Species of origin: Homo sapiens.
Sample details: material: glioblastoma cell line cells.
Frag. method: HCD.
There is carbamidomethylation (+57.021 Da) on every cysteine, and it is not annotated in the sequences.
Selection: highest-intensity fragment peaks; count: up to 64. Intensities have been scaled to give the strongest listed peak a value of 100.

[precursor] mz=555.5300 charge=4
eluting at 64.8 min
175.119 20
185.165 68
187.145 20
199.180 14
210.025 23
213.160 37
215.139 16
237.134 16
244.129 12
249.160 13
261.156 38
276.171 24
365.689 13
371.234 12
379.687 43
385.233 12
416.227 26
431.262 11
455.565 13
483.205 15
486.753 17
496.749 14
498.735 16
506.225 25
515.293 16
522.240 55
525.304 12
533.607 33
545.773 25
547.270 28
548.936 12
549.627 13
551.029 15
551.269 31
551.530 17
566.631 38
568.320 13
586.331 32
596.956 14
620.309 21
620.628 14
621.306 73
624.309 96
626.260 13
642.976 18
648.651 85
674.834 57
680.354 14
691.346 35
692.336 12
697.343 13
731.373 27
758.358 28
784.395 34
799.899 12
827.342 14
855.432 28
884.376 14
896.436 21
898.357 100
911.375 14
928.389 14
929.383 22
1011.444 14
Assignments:
261.156 y2
431.262 y4
568.320 y5
784.395 y7
855.432 y8
496.749 y9++
547.270 y10++
624.309 y12++
674.834 y13++
731.373 y14++
799.899 y15++
533.607 y15+++
566.631 y16+++
648.651 y18+++
691.346 y19+++
276.171 b2
522.240 b4
621.306 b5
758.358 b6
379.687 b6++
486.753 b8++
455.565 b12+++
551.269 b15+++
596.956 b16+++
620.628 b17+++
244.129 y2-NH3
551.029 precursor-H2O++++
187.145 internal IT-CO
215.139 internal IT
237.134 internal VH
483.205 internal MDVH
Best candidate: FKMDVHITPGTHASEHAVNK, probability 0.99
Modifications: none; Error: -2.0 ppm; Backbone bonds with an ion: 15 of 19; Protein match: Cytosolic iron-sulfur assembly component 2B (CIAO2B, Q9Y3D0); Location: 115-134; Protein's organism: Homo sapiens; Observed mass: 2218.091 Da